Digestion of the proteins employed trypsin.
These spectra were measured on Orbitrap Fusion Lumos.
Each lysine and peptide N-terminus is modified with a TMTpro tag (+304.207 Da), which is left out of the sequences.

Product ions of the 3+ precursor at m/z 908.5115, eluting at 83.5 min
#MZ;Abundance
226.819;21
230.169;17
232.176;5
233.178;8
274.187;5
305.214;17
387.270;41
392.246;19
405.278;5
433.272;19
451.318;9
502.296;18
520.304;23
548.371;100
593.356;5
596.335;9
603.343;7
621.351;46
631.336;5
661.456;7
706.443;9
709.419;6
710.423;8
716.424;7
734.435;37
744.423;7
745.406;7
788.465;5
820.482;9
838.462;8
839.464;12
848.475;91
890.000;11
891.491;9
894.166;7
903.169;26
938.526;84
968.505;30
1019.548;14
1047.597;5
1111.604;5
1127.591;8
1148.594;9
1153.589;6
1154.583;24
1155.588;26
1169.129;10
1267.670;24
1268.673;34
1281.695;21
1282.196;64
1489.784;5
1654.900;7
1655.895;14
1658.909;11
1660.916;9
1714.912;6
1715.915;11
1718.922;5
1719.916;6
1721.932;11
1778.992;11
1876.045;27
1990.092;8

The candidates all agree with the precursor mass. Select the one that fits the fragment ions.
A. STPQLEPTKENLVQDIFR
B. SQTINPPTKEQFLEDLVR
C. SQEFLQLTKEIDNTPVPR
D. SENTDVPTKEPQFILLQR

B, that is, SQTINPPTKEQFLEDLVR. Looking at matched b and y ions, we get 1 for A, 20 for B, 2 for C and 2 for D.

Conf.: 0.99
Fragment assignments: 274.187 (y2+), 305.214 (intact tag), 387.270 (y3+), 392.246 (b1+), 502.296 (y4+), 520.304 (b2+), 593.356 (a3+), 603.343 (b3-H2O+), 621.351 (b3+), 631.336 (y5+), 706.443 (a4+), 716.424 (b4-H2O+), 734.435 (b4+), 744.423 (y6+), 788.465 (b9++), 820.482 (a5+), 848.475 (b5+), 890.000 (y12++), 891.491 (y7+), 938.526 (y13++), 1019.548 (y8+), 1148.594 (y9+), 1169.129 (b15++), 1778.992 (y12+), 1876.045 (y13+), 1990.092 (y14+)
Further peaks fit a co-eluting peptide: QYLEEWIPK, charge 2, m/z 907.52; its peaks: 451.318 (y1+), 548.371 (y2+), 596.335 (b2+), 661.456 (y3+), 709.419 (b3+), 838.462 (b4+), 1153.589 (b6+)